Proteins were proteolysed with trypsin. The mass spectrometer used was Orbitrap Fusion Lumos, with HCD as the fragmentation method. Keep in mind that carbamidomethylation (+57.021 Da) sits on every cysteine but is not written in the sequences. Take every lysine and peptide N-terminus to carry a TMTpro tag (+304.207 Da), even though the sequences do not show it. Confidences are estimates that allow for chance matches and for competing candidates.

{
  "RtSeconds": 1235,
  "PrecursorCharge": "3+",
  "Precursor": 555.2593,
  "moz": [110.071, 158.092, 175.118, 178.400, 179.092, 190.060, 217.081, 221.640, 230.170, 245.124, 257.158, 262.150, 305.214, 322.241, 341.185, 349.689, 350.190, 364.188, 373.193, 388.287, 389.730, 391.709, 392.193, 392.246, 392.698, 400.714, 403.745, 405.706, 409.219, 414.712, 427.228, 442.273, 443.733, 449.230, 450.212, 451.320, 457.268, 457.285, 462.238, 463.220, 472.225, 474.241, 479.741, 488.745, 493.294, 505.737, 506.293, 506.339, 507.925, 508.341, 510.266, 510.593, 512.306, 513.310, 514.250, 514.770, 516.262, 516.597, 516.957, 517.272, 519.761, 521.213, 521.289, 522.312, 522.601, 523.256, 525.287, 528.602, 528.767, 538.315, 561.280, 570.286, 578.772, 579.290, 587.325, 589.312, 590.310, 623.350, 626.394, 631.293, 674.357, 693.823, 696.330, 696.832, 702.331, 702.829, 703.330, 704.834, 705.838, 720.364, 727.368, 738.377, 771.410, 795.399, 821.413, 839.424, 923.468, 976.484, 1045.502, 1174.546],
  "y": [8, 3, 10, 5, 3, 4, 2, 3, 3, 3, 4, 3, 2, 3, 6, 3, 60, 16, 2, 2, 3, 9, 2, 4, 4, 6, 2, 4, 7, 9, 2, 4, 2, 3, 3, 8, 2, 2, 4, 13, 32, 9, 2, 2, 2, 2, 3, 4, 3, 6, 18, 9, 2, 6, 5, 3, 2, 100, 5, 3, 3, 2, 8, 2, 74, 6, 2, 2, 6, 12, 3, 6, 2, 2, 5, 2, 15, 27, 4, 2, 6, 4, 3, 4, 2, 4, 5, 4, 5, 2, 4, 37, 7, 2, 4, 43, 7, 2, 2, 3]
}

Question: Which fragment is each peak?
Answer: 175.12 = y1+, 262.15 = y2+, 409.22 = y3+, 510.27 = y4+, 623.35 = y5+, 738.38 = y6+, 839.42 = y7+, 976.48 = y8+, 488.75 = y8++, 392.25 = b1+, 521.29 = b2+, 521.21 = b6++, 158.09 = y1-NH3+, 245.12 = y2-NH3+, 392.19 = y3-NH3+, 720.36 = y6-H2O+, 821.41 = y7-H2O+, 479.74 = y8-H2O++, 1045.50 = y9-H3PO4+, 523.26 = y9-H3PO4++, 1174.55 = y10-H3PO4+, 590.31 = b3-H3PO4+, 727.37 = b4-H3PO4+, 364.19 = b4-H3PO4++, 414.71 = b5-H3PO4++, 472.23 = b6-H3PO4++, 528.77 = b7-H3PO4++, 579.29 = b8-H3PO4++, 493.29 = a2+, 522.60 = precursor-H3PO4+++, 217.08 = int(TD), 110.07 = immonium H, 305.21 = intact tag

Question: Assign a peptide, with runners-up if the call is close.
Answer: SES[+79.9663]HTDLTFSR
Confidence: 99%
Next best: none in contention

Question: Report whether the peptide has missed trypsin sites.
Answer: Count: 0.